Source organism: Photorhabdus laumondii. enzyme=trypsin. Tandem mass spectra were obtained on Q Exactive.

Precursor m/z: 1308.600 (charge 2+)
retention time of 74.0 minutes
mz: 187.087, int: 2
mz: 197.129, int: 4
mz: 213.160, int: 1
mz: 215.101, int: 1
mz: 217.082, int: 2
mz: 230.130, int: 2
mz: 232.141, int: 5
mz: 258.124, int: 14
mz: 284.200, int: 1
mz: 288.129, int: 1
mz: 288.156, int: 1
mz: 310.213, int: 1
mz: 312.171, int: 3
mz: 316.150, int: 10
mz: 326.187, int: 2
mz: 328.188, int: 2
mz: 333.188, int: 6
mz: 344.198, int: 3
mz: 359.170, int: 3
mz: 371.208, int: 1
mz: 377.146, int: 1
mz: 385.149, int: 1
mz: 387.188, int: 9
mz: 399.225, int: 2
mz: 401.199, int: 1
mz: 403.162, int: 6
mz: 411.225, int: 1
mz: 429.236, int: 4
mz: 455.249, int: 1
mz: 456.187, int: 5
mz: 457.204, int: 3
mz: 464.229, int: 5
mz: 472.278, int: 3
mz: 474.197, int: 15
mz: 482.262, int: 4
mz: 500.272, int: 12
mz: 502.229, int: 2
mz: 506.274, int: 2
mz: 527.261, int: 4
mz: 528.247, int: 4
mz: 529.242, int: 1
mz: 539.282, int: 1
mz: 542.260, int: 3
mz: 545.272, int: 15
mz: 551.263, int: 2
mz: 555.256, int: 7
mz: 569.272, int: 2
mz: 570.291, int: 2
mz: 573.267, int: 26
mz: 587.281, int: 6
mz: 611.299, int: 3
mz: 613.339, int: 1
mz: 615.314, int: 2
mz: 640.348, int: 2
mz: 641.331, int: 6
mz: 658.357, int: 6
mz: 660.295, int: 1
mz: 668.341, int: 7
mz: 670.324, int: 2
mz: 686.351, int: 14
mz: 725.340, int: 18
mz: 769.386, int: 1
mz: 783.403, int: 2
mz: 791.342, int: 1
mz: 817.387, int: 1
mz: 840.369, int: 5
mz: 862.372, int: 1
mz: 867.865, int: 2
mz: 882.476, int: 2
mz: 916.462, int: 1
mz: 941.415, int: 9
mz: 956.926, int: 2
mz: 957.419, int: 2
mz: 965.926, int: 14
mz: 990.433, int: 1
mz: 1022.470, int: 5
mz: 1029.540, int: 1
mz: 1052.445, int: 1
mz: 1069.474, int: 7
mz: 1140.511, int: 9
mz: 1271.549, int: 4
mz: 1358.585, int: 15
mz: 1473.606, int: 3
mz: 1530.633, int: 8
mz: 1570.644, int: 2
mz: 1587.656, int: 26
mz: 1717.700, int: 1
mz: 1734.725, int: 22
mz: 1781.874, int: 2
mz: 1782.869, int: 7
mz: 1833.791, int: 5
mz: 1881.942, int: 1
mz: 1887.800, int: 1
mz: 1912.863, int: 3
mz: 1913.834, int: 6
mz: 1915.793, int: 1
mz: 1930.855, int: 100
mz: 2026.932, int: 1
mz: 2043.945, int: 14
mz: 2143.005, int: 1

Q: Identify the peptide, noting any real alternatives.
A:
  AWTDVLPVFGGDSMAQTDNFMTGR - very high

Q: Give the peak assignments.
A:
* 197.129 = int. PV
* 213.160 = int. VL
* 215.101 = int. DV
* 217.082 = int. TD
* 230.130 = a2
* 232.141 = y2
* 258.124 = b2
* 310.213 = int. VLP
* 316.150 = int. TDV
* 328.188 = int. DVL
* 333.188 = y3
* 344.198 = int. PVF
* 359.170 = b3
* 377.146 = int. DNF
* 385.149 = int. WTD-H2O
* 403.162 = int. WTD
* 429.236 = int. TDVL
* 456.187 = b4-H2O
* 464.229 = y4
* 474.197 = b4
* 502.229 = int. WTDV
* 545.272 = a5
* 555.256 = b5-H2O
* 573.267 = b5
* 611.299 = y5
* 658.357 = a6
* 668.341 = b6-H2O
* 686.351 = b6
* 725.340 = y6
* 783.403 = b7
* 840.369 = y7
* 867.865 = y16^2+
* 882.476 = b8
* 941.415 = y8
* 956.926 = y18-H2O^2+
* 957.419 = y18-NH3^2+
* 965.926 = y18^2+
* 1022.470 = y19^2+
* 1029.540 = b9
* 1052.445 = y9-NH3
* 1069.474 = y9
* 1140.511 = y10
* 1271.549 = y11
* 1358.585 = y12
* 1473.606 = y13
* 1530.633 = y14
* 1587.656 = y15
* 1717.700 = y16-NH3
* 1734.725 = y16
* 1833.791 = y17
* 1913.834 = y18-NH3
* 1930.855 = y18
* 2043.945 = y19
* 2143.005 = y20